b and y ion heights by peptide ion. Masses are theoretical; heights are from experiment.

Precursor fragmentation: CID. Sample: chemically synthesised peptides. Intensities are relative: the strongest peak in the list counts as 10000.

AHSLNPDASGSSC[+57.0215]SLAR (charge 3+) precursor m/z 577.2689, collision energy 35
175.119 / 788 y1
209.103 / 643 b2
223.640 / 14 y4++
246.156 / 3572 y2
262.135 / 95 b5++
296.135 / 110 b3
303.655 / 491 y5++
310.661 / 191 b6++
347.171 / 1044 y6++
359.240 / 1578 y3
368.175 / 1843 b7++
390.687 / 1577 y7++
403.693 / 6172 b8++
409.219 / 301 b4
419.198 / 2372 y8++
446.272 / 3357 y4
447.209 / 9429 b9++
462.714 / 3389 y9++
475.720 / 3235 b10++
498.232 / 1769 y10++
519.236 / 4346 b11++
523.262 / 4482 b5
555.746 / 648 y11++
562.752 / 3782 b12++
604.272 / 1554 y12++
606.303 / 5356 y5
620.315 / 134 b6
642.767 / 3242 b13++
661.294 / 227 y13++
686.283 / 1871 b14++
693.335 / 5835 y6
735.342 / 3022 b7
742.825 / 10000 b15++
761.352 / 673 y15++
778.344 / 6274 b16++
780.367 / 4536 y7
806.379 / 4177 b8
837.388 / 5576 y8
893.411 / 1873 b9
924.420 / 2441 y9
950.433 / 898 b10
995.457 / 575 y10
1037.465 / 309 b11
1110.484 / 12 y11
1124.497 / 135 b12

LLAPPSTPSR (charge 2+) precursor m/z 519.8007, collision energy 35
175.119 / 34 y1
227.175 / 957 b2
262.151 / 7 y2
274.145 / 41 y5++
298.213 / 715 b3
322.672 / 128 y6++
359.204 / 123 y3
371.198 / 10000 y7++
395.265 / 133 b4
406.717 / 3552 y8++
460.251 / 48 y4
463.259 / 120 y9++
492.318 / 44 b5
547.283 / 30 y5
579.350 / 31 b6
644.336 / 593 y6
680.398 / 80 b7
741.389 / 2096 y7
777.451 / 35 b8
812.426 / 1604 y8
864.483 / 17 b9
925.510 / 16 y9

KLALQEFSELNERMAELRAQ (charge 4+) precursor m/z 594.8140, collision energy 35
218.114 / 149 y2
242.186 / 263 b2
244.153 / 173 y4++
277.687 / 339 b5++
308.674 / 96 y5++
313.223 / 290 b3
325.512 / 43 y8+++
342.208 / 582 b6++
344.193 / 342 y6++
374.215 / 632 y3
406.540 / 342 y10+++
409.713 / 173 y7++
415.742 / 619 b7++
426.307 / 1189 b4
444.235 / 1208 y11+++
459.258 / 917 b8++
487.249 / 2834 y12+++
487.299 / 2834 y4
487.764 / 2834 y8++
516.260 / 1428 y13+++
523.779 / 1241 b9++
552.285 / 1511 y9++
554.366 / 1113 b5
563.959 / 738 b14+++
565.282 / 1748 y14+++
580.322 / 3184 b10++
587.638 / 91 b15+++
608.297 / 360 y15+++
609.306 / 10000 y10++
616.341 / 1967 y5
637.343 / 760 b11++
650.983 / 568 y16+++
665.848 / 5889 y11++
668.347 / 355 b17+++
683.409 / 2598 b6
687.378 / 1069 y6
688.677 / 696 y17+++
701.864 / 575 b12++
712.357 / 371 y18+++
720.381 / 1616 b18+++
730.370 / 3518 y12++
744.060 / 4766 b19+++
750.051 / 448 y19+++
773.886 / 9478 y13++
779.915 / 2151 b13++
818.419 / 4424 y7
830.477 / 961 b7
845.435 / 2405 b14++
847.420 / 1949 y14++
880.954 / 351 b15++
911.941 / 659 y15++
917.509 / 454 b8
945.475 / 889 b16++
974.520 / 33 y8
1032.513 / 162 y17++
1046.552 / 870 b9
1103.563 / 5 y9
1124.573 / 6 y19++
1159.636 / 64 b10
1217.606 / 4 y10
1273.679 / 3 b11
1402.721 / 4 b12

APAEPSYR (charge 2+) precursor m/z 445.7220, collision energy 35
169.097 / 1392 b2
175.119 / 75 y1
240.134 / 640 b3
261.637 / 635 y4++
326.158 / 32 y5++
338.182 / 49 y2
361.677 / 85 y6++
369.177 / 3926 b4
410.203 / 10000 y7++
425.214 / 194 y3
466.230 / 25 b5
522.267 / 7847 y4
553.262 / 25 b6
651.310 / 1532 y5
716.325 / 76 b7
722.347 / 3945 y6
819.400 / 162 y7

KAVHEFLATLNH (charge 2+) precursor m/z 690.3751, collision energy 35
200.139 / 72 b2
270.120 / 2207 y2
299.208 / 856 b3
334.690 / 21 y6++
383.204 / 1060 y3
408.224 / 145 y7++
436.267 / 2343 b4
484.251 / 2922 y4
499.277 / 355 b9++
541.275 / 3103 y9++
555.289 / 3347 y5
565.309 / 2551 b5
590.809 / 3347 y10++
612.840 / 1937 b11++
626.328 / 6128 y11++
668.373 / 3840 y6
712.378 / 1927 b6
815.441 / 4570 y7
825.462 / 4216 b7
896.499 / 4714 b8
944.484 / 3464 y8
997.547 / 2896 b9
1081.542 / 4502 y9
1110.631 / 5054 b10
1180.611 / 832 y10
1224.674 / 10000 b11
1251.648 / 789 y11

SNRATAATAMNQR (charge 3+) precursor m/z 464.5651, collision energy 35
175.119 / 681 y1
179.595 / 88 b3++
202.082 / 103 b2
209.114 / 246 y3++
215.114 / 116 b4++
265.638 / 209 b5++
274.634 / 465 y4++
301.156 / 320 b6++
303.178 / 667 y2
310.153 / 1655 y5++
336.675 / 1392 b7++
358.183 / 521 b3
360.677 / 2368 y6++
387.199 / 4102 b8++
396.195 / 685 y7++
417.220 / 3760 y3
422.717 / 10000 b9++
429.220 / 416 b4
482.237 / 267 y9++
488.237 / 3335 b10++
517.756 / 492 y10++
530.268 / 543 b5
545.259 / 1026 b11++
548.261 / 9365 y4
601.305 / 952 b6
609.288 / 1165 b12++
619.298 / 3503 y5
652.828 / 176 y12++
672.342 / 1298 b7
720.346 / 1172 y6
773.390 / 830 b8
791.383 / 233 y7
844.427 / 652 b9
862.420 / 31 y8
975.468 / 37 b10

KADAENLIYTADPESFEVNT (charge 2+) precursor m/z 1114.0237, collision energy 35
315.166 / 105 b3
333.177 / 55 y3
386.203 / 39 b4
462.219 / 189 y4
515.246 / 388 b5
560.288 / 28 b10++
609.288 / 185 y5
629.289 / 307 b6
653.320 / 76 b12++
696.320 / 291 y6
742.373 / 1659 b7
766.367 / 62 b14++
809.883 / 127 b15++
825.362 / 100 y7
855.457 / 10000 b8
883.418 / 255 b16++
922.415 / 6621 y8
947.939 / 1216 b17++
997.473 / 2874 b18++
1018.520 / 8555 b9
1037.442 / 2883 y9
1054.495 / 1205 b19++
1119.568 / 392 b10
1190.605 / 5840 b11
1209.527 / 3867 y11
1305.632 / 8384 b12
1372.590 / 7095 y12
1402.685 / 121 b13
1485.674 / 1192 y13
1531.728 / 950 b14
1598.758 / 210 y14
1618.760 / 561 b15
1712.801 / 134 y15
1765.828 / 854 b16
1841.844 / 34 y16
1894.870 / 764 b17
1912.881 / 51 y17
1993.939 / 458 b18

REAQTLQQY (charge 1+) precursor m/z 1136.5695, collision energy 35
357.188 / 577 b3
438.198 / 240 y3
485.247 / 1040 b4
551.282 / 1255 y4
586.294 / 1331 b5
652.330 / 441 y5
699.378 / 3477 b6
780.389 / 48 y6
827.437 / 6851 b7
851.426 / 301 y7
955.496 / 10000 b8
980.468 / 323 y8

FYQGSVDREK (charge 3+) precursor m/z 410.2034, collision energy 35
138.581 / 6 y2++
147.113 / 113 y1
216.632 / 333 y3++
274.145 / 70 y4++
276.155 / 24 y2
311.139 / 2607 b2
323.680 / 144 y5++
367.196 / 167 y6++
395.706 / 5020 y7++
432.257 / 316 y3
439.198 / 351 b3
459.736 / 10000 y8++
477.227 / 28 b8++
496.219 / 72 b4
541.267 / 4888 y9++
541.749 / 4285 b9++
547.283 / 296 y4
583.251 / 52 b5
646.352 / 86 y5
682.320 / 3 b6
733.384 / 52 y6
790.405 / 180 y7
797.346 / 71 b7
953.448 / 11 b8

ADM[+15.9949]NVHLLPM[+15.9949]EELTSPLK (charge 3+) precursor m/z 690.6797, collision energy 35
222.644 / 4 y4++
260.197 / 44 y2
329.710 / 33 y6++
334.107 / 56 b3
342.642 / 100 b6++
357.250 / 449 y3
394.232 / 17 y7++
399.184 / 331 b7++
444.282 / 1198 y4
448.150 / 71 b4
455.726 / 922 b8++
458.753 / 69 y8++
504.253 / 503 b9++
532.271 / 69 y9++
545.329 / 1417 y5
547.218 / 397 b5
577.770 / 731 b10++
580.797 / 10000 y10++
637.339 / 486 y11++
642.292 / 274 b11++
658.413 / 1162 y6
684.277 / 421 b6
706.813 / 1067 b12++
762.411 / 577 y13++
763.355 / 1141 b13++
787.456 / 476 y7
797.361 / 395 b7
811.945 / 109 y14++
813.879 / 1366 b14++
857.395 / 497 b15++
868.966 / 198 y15++
905.921 / 186 b16++
910.445 / 7598 b8
916.499 / 891 y8
942.484 / 429 y16++
962.463 / 433 b17++
1007.498 / 19 b9
1063.534 / 346 y9
1154.533 / 100 b10
1160.587 / 1251 y10
1273.671 / 27 y11
1283.576 / 21 b11

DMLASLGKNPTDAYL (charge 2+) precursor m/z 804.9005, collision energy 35
247.075 / 155 b2
295.165 / 276 y2
360.159 / 1177 b3
366.202 / 169 y3
431.196 / 468 b4
461.237 / 1003 y8++
481.229 / 52 y4
514.266 / 411 b10++
518.228 / 389 b5
546.290 / 245 y10++
589.806 / 538 y11++
622.303 / 442 b12++
625.325 / 426 y12++
631.312 / 756 b6
657.822 / 1554 b13++
679.330 / 1625 y6
681.867 / 902 y13++
688.333 / 3655 b7
739.353 / 10000 b14++
747.387 / 2952 y14++
793.373 / 1107 y7
816.428 / 257 b8
921.468 / 414 y8
930.471 / 1088 b9
978.489 / 1099 y9
1027.524 / 151 b10
1091.573 / 359 y10
1128.572 / 208 b11
1178.605 / 242 y11
1243.599 / 432 b12
1249.642 / 190 y12
1314.636 / 778 b13
1362.726 / 177 y13
1477.699 / 35 b14
1493.767 / 26 y14

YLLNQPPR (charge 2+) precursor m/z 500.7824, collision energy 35
175.119 / 172 y1
249.145 / 4846 y4++
272.172 / 344 y2
277.155 / 4453 b2
306.167 / 25 y5++
362.709 / 1186 y6++
369.224 / 6436 y3
390.239 / 1067 b3
419.251 / 564 y7++
497.283 / 71 y4
504.282 / 33 b4
611.326 / 3901 y5
632.340 / 2739 b5
724.410 / 10000 y6
729.393 / 151 b6
826.446 / 76 b7
837.494 / 254 y7

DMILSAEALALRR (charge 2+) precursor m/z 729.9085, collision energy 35
247.075 / 582 b2
331.220 / 63 y2
350.235 / 244 y6++
360.159 / 600 b3
414.756 / 49 y7++
444.304 / 100 y3
450.275 / 129 y8++
473.243 / 241 b4
493.791 / 314 y9++
515.341 / 233 y4
550.333 / 553 y10++
560.275 / 137 b5
606.875 / 486 y11++
628.425 / 202 y5
631.312 / 79 b6
672.395 / 10000 y12++
699.462 / 1403 y6
760.355 / 95 b7
828.505 / 147 y7
831.392 / 193 b8
899.542 / 227 y8
944.476 / 745 b9
986.574 / 370 y9
1015.513 / 59 b10
1099.658 / 171 y10
1128.597 / 26 b11
1212.742 / 13 y11
1284.698 / 1042 b12